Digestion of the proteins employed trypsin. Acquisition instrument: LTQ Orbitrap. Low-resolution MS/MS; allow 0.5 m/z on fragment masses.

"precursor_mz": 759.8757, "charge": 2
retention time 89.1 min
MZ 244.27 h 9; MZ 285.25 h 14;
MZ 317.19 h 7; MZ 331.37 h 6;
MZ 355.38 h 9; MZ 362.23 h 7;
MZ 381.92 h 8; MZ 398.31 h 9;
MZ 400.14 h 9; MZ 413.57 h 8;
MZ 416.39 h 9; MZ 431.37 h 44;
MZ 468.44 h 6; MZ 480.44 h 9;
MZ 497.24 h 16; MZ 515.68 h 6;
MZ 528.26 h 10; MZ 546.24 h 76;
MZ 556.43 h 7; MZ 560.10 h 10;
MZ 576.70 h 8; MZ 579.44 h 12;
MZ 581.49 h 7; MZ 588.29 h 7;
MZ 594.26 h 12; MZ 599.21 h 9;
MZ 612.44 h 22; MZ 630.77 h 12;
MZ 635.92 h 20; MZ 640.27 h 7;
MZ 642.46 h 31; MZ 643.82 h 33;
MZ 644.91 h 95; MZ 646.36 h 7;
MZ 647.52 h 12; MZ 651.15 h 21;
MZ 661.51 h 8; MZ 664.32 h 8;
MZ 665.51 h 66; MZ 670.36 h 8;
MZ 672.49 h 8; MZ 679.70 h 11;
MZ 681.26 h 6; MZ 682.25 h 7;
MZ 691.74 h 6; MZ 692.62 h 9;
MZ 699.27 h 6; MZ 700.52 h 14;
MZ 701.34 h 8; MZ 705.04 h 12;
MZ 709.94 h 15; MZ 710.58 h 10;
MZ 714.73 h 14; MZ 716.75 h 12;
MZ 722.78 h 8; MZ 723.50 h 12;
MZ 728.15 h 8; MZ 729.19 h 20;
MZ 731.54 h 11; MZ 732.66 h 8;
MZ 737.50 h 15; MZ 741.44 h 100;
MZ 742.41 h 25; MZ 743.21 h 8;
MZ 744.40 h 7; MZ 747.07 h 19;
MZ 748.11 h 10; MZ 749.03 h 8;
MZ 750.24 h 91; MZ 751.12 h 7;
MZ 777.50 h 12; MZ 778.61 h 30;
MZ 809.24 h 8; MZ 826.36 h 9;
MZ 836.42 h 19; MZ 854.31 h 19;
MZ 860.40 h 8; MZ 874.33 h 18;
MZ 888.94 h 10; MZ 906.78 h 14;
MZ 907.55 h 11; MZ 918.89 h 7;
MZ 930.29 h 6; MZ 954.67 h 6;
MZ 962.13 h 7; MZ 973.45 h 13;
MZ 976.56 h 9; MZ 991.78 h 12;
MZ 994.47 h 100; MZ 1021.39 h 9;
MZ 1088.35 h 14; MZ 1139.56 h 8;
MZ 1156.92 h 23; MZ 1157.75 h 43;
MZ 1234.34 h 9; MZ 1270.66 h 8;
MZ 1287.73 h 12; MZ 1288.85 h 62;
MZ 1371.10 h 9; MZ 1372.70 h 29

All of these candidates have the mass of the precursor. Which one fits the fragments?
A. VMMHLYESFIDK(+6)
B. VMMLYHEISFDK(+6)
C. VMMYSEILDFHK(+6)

C
Ion types: b and y; matched: 11 for A, 7 for B and 13 for C.

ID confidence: 99%
Peak identities: {"741.44": "b6", "994.47": "y8", "644.91": "y10²⁺", "665.51": "y5", "1288.85": "y10", "1157.75": "y9", "778.61": "y6", "742.41": "b6 13C", "612.44": "b5", "836.42": "b7-H2O", "723.50": "b6-H2O", "579.44": "y9²⁺", "647.52": "y5-H2O", "710.58": "y11²⁺", "1270.66": "y10-H2O", "362.23": "b3"}